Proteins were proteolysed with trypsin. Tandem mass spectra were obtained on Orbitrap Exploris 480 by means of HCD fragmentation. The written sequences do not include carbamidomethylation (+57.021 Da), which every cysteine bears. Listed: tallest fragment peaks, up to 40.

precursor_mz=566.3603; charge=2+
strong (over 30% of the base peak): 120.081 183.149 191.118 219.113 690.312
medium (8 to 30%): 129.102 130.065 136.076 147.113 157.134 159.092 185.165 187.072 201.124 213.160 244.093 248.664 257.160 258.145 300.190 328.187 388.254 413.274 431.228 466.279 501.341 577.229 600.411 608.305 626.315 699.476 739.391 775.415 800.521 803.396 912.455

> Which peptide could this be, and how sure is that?
FAITVVLLQK (confident, 99%)

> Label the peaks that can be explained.
120.081 is immonium F | 129.102 is y1-H2O | 147.113 is y1 | 191.118 is a2 | 219.113 is b2 | 257.160 is y2-H2O | 258.145 is y2-NH3 | 300.190 is int. TVV | 388.254 is y3 | 413.274 is int. ITVV | 501.341 is y4 | 600.411 is y5 | 699.476 is y6 | 800.521 is y7